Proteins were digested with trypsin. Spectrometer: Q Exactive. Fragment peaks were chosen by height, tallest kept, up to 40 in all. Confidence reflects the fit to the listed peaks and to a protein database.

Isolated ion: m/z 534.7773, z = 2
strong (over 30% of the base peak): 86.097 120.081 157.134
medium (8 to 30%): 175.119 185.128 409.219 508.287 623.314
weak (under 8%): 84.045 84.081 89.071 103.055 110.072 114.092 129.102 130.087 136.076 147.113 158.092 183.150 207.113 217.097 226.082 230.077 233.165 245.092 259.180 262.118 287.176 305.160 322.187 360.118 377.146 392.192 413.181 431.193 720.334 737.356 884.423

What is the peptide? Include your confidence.
AIFNDVSFR - confident

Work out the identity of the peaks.
157.134: a2, 86.097: imm(L/I), 120.081: imm(F), 409.219: y3, 185.128: b2, 508.287: y4, 623.314: y5, 175.119: y1, 737.356: y6, 884.423: y7, 262.118: FN internal, 377.146: FND internal, 322.187: y2, 158.092: y1-17, 305.160: y2-17, 720.334: y6-17, 392.192: y3-17, 230.077: ND internal